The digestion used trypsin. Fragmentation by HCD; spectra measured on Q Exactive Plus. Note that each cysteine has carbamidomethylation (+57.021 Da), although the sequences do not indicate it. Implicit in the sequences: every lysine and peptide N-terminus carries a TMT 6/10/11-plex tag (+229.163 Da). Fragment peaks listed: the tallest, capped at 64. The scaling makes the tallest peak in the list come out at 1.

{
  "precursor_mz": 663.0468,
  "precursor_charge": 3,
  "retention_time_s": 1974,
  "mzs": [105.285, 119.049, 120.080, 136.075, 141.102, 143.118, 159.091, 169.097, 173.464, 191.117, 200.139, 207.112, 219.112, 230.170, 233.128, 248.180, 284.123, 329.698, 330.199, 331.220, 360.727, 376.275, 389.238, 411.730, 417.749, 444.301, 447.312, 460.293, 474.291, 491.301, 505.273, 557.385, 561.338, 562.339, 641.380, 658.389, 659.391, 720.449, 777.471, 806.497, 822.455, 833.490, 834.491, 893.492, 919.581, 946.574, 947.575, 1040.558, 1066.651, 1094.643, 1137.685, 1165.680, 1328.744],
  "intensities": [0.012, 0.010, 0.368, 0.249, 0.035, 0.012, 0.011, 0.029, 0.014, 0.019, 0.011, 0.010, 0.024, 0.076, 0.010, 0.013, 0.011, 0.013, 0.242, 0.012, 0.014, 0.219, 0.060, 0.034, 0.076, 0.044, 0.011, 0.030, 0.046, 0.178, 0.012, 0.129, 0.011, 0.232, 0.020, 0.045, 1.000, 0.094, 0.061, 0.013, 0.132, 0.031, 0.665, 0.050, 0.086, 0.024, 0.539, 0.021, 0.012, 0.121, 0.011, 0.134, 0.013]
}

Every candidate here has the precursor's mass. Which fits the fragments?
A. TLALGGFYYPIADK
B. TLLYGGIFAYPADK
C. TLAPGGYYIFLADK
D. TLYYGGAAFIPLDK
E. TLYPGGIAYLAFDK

B, i.e. TLLYGGIFAYPADK. How many b and y ions match? 5 for A, 19 for B, 5 for C, 4 for D and 4 for E.

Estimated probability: 99%
Assigned peaks: 659.391 (y4); 834.491 (b6); 947.575 (b7); 120.080 (imm F); 136.075 (imm Y); 330.199 (y4^2); 562.339 (y3); 376.275 (y1); 491.301 (y2); 1165.680 (b9); 822.455 (y5); 557.385 (b3); 1094.643 (b8); 720.449 (b4); 919.581 (a7); 230.170 (intact tag); 777.471 (b5); 893.492 (y6); 444.301 (b2); 141.102 (internal PA-CO); 411.730 (y5^2); 169.097 (internal PA); 219.112 (internal FA); 1040.558 (y7); 641.380 (y4-H2O); 191.117 (internal FA-CO); 1328.744 (b10); 806.497 (a6); 331.220 (b1); 1066.651 (a8); 284.123 (internal PAD); 1137.685 (a9)